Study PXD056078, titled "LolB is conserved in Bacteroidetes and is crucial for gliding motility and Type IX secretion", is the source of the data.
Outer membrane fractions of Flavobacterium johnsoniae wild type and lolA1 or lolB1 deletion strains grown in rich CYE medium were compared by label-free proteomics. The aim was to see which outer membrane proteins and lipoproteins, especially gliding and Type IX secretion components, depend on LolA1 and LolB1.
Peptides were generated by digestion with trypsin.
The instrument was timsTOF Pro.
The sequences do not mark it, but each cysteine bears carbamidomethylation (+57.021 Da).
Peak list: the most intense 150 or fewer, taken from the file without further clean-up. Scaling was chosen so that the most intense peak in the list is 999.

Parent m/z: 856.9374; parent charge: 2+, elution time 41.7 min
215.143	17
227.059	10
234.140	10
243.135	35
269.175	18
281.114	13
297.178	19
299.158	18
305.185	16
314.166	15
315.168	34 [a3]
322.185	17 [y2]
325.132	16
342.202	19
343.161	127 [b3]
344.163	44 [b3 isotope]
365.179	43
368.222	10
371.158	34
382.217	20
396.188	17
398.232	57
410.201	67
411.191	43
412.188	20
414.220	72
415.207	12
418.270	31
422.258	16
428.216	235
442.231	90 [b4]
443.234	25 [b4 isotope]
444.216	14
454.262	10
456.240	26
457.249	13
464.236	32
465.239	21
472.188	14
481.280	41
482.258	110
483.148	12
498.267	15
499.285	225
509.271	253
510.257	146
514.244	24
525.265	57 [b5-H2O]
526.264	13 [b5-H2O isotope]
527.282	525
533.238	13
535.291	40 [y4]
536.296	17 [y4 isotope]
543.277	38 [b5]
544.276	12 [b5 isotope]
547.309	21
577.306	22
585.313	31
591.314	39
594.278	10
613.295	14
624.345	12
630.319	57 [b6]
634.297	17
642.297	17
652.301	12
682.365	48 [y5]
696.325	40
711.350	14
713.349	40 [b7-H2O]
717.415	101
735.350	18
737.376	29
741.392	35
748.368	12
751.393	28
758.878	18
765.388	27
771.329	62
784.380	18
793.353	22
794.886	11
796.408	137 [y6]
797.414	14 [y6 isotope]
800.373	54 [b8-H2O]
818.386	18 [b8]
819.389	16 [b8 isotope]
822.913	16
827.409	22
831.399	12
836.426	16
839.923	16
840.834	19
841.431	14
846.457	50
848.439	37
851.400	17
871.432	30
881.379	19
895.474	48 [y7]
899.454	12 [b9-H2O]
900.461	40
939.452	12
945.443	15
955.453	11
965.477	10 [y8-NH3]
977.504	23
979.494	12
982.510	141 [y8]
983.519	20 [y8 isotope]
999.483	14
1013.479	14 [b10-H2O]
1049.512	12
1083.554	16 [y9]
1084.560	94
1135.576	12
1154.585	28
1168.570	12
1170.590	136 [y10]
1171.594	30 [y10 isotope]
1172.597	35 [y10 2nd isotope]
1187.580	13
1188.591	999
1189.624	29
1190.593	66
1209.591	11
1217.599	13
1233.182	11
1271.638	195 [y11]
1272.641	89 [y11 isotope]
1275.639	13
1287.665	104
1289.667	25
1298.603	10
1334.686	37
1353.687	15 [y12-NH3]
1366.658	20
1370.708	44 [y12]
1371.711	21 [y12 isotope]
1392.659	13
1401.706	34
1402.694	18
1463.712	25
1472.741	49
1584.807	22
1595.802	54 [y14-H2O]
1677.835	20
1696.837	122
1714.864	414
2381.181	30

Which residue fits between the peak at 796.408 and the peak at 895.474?
Gap of 99.066 observed, consistent with residue mass 99.068 for valine (V).

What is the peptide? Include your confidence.
VDQVTSTSVNFNVFR
Certainty: high, 99%

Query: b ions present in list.
b3, b4, b5, b6 and b8.

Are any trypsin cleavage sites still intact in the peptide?
Missed cleavages: none.